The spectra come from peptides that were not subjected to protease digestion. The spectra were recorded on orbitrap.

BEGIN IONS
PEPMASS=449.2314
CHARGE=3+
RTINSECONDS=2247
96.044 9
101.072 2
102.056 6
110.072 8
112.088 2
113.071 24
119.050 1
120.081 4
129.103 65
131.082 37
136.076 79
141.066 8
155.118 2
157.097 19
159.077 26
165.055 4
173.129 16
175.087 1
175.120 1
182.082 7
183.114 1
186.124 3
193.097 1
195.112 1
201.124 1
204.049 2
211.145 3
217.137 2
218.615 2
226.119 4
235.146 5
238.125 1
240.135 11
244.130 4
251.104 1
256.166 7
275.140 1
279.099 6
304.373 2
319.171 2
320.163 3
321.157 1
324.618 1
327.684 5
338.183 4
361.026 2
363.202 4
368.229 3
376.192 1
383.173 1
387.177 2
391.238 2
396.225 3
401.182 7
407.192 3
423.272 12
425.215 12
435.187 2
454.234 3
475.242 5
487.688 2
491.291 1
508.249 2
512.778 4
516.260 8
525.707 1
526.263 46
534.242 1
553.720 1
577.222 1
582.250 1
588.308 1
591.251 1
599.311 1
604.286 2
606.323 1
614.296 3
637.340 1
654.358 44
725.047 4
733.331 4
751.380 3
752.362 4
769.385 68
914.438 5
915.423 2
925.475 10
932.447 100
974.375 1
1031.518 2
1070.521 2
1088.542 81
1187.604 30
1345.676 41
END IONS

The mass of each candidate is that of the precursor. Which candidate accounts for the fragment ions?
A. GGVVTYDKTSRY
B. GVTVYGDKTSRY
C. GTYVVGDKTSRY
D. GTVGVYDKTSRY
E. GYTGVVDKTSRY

(D)
b and y ion matches: 8 for A, 9 for B, 11 for C, 13 for D and 8 for E.

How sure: 0.99
Fragment ions:
182.082	y1
338.183	y2
425.215	y3
526.263	y4
654.358	y5
327.684	y5^2
769.385	y6
932.447	y7
1031.518	y8
516.260	y8^2
1088.542	y9
1187.604	y10
159.077	b2
321.157	y2-17
508.249	y4-18
319.171	y5-17^2
751.380	y6-18
752.362	y6-17
376.192	y6-18^2
914.438	y7-18
915.423	y7-17
1070.521	y9-18
141.066	b2-18
240.135	b3-18
396.225	b5-18
131.082	a2
1345.676	p
129.103	int. VG-28
157.097	int. VG
173.129	int. TV-28
183.114	int. TV-18
201.124	int. TV
244.130	int. DK
251.104	int. YD-28
256.166	int. VGV
279.099	int. YD
320.163	int. GVY
407.192	int. YDK
435.187	int. GVYD
112.088	immonium R-17
136.076	immonium Y